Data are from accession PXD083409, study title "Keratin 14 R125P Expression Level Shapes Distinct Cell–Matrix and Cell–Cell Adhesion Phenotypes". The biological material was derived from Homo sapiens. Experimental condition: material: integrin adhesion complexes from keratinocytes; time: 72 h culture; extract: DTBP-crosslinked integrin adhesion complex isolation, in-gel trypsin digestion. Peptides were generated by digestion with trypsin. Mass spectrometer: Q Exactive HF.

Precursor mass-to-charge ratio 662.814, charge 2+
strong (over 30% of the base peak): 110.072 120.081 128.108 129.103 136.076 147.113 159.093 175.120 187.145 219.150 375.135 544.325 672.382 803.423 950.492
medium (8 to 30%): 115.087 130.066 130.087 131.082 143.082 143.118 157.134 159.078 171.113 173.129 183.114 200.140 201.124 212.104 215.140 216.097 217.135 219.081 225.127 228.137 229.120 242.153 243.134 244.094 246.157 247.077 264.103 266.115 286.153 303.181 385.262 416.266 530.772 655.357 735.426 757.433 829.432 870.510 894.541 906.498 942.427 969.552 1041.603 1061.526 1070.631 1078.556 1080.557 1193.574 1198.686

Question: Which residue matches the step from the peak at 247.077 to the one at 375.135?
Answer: gap=128.058; residue=glutamine (Q); residue mass=128.059

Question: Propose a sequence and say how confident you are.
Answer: MDQFMQQLQR [99%]

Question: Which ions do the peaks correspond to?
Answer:
imm. F	120.081
y1	175.120
a2	219.081
b2	247.077
y2-NH3	286.153
y2	303.181
b3	375.135
y3	416.266
y4	544.325
y5-NH3	655.357
y5	672.382
y6	803.423
y7	950.492
y8-NH3	1061.526
y8	1078.556
y9	1193.574

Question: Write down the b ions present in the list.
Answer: b2 and b3.